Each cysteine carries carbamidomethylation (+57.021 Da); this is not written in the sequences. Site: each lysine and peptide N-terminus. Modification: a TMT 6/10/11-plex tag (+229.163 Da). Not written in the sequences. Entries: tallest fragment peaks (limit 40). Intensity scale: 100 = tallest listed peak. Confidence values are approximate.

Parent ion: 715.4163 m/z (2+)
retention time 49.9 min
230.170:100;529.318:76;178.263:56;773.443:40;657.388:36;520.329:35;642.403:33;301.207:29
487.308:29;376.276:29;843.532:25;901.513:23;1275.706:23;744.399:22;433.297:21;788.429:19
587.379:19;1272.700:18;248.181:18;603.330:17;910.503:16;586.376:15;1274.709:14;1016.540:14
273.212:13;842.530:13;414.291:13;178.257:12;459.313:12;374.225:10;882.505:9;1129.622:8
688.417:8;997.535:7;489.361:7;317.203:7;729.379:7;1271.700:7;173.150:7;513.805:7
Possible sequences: {"ALDLMHSGK": "99%"}
Modifications: only the fixed ones
Molecular formula: C57[13C]8H110N14[15N]2O17S
Mass error: +1.1 ppm
Explained intensity: 60%
Backbone bonds with an ion: 8 of 8
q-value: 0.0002
Protein: S-(hydroxymethyl)glutathione dehydrogenase (Adh5, A0A061ILB4)
Taxon: Cricetulus griseus
Observed mass: 1428.818 Da
Peak identities:
230.170:100 "cleaved tag";529.318:76 "b3";178.263:56 "?";773.443:40 "b5";657.388:36 "y4";520.329:35 "y3";642.403:33 "b4";301.207:29 "b1"
487.308:29 "?";376.276:29 "y1";843.532:25 "?";901.513:23 "y6";1275.706:23 "?";744.399:22 "?";433.297:21 "y2";788.429:19 "y5"
587.379:19 "?";1272.700:18 "?";248.181:18 "?";603.330:17 "?";910.503:16 "b6";586.376:15 "?";1274.709:14 "?";1016.540:14 "y7"
273.212:13 "a1";842.530:13 "?";414.291:13 "b2";178.257:12 "?";459.313:12 "?";374.225:10 "?";882.505:9 "a6";1129.622:8 "y8"
688.417:8 "?";997.535:7 "b7";489.361:7 "?";317.203:7 "?";729.379:7 "?";1271.700:7 "?";173.150:7 "?";513.805:7 "?"

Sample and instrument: The sample material stems from Cricetulus griseus. The sample: tmt channels: CHO-K1-IgG cells, CHL-YN-IgG cells, lung tissue (triplicates); fraction: 12. Proteins were proteolysed with trypsin. Instrument used: Orbitrap Fusion Lumos. Fragmentation used: HCD.